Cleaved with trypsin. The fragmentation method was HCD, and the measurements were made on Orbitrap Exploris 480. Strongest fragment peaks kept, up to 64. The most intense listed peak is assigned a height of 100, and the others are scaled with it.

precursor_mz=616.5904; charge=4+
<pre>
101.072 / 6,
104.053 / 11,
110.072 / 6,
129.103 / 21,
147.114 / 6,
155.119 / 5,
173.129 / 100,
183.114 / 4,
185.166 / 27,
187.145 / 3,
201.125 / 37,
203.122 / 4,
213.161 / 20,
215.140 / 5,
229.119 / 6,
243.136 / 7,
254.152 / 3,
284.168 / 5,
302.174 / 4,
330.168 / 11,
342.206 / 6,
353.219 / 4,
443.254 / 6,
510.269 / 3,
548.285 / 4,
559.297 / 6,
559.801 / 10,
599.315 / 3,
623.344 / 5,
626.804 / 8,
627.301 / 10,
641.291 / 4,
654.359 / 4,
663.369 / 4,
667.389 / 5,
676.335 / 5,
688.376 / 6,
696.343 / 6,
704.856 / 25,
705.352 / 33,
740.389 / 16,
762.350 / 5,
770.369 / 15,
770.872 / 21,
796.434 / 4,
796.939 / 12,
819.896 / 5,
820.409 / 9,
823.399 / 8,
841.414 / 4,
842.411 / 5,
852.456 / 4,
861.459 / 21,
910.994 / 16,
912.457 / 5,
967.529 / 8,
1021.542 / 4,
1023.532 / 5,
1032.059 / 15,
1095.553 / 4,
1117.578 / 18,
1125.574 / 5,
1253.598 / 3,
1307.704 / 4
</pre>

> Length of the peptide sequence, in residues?
23 amino acid residues.

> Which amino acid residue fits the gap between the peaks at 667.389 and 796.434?
The peaks are 129.045 apart, matching glutamate (E) with residue mass 129.043.

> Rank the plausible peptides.
TVTVELVELAYKPSHEGAHLAAK - 99%

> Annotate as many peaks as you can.
173.129: a(2), 201.125: b(2), 185.166: int(LV-28), 129.103: y(1)-18, 861.459: y(16)^2, 213.161: int(LV), 1117.578: y(11), 910.994: y(17)^2, 740.389: y(14)^2, 1032.059: y(19)^2, 796.939: y(15)^2, 330.168: int(TVE), 967.529: y(18)^2, 243.136: int(EL), 559.297: y(11)^2, 688.376: y(19)^3, 147.114: y(1), 342.206: int(VEL), 443.254: int(TVEL), 229.119: int(VE), 110.072: imm(H), 1023.532: y(19)-17^2, 215.140: int(EL-28), 667.389: y(7), 623.344: y(12)^2, 183.114: b(2)-18, 852.456: y(16)-18^2, 302.174: b(3), 796.434: y(8)